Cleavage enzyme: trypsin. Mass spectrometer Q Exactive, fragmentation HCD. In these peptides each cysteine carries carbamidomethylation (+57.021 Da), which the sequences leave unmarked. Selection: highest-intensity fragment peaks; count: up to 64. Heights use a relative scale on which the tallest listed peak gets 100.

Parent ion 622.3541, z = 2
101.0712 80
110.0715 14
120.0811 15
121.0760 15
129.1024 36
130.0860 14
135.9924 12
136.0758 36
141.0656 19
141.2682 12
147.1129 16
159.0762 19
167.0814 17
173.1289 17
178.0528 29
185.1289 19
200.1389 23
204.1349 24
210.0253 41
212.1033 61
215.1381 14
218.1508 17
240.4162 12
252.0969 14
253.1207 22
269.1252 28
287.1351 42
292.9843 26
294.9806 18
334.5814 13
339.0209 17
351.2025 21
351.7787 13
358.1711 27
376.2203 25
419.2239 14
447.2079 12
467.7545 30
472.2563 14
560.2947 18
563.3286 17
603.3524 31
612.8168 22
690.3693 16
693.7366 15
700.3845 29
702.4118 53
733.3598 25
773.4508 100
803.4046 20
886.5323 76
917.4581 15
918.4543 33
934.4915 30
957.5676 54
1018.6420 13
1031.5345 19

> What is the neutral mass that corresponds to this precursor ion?
It comes to 1242.694 Da, via (m/z − 1.00728) × 2.

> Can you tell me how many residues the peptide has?
Length: 13 residues.

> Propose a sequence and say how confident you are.
ASQALAVNISAAK - 99%

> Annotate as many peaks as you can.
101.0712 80 imm Q
110.0715 14 ?
120.0811 15 ?
121.0760 15 ?
129.1024 36 y1-H2O
130.0860 14 y1-NH3
135.9924 12 ?
136.0758 36 ?
141.0656 19 b2-H2O
141.2682 12 ?
147.1129 16 y1
159.0762 19 b2
167.0814 17 ?
173.1289 17 ?
178.0528 29 ?
185.1289 19 ?
200.1389 23 y2-H2O
204.1349 24 ?
210.0253 41 ?
212.1033 61 ?
215.1381 14 ?
218.1508 17 y2
240.4162 12 ?
252.0969 14 ?
253.1207 22 ?
269.1252 28 b3-H2O
287.1351 42 b3
292.9843 26 ?
294.9806 18 ?
334.5814 13 ?
339.0209 17 ?
351.2025 21 ?
351.7787 13 ?
358.1711 27 b4
376.2203 25 y4
419.2239 14 ?
447.2079 12 ?
467.7545 30 ?
472.2563 14 ?
560.2947 18 ?
563.3286 17 ?
603.3524 31 y6
612.8168 22 ?
690.3693 16 ?
693.7366 15 ?
700.3845 29 ?
702.4118 53 y7
733.3598 25 ?
773.4508 100 y8
803.4046 20 ?
886.5323 76 y9
917.4581 15 ?
918.4543 33 ?
934.4915 30 ?
957.5676 54 y10
1018.6420 13 ?
1031.5345 19 ?

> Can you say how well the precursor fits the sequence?
The theoretical value, m/z 622.3539, yields a relative error of +0.4 ppm.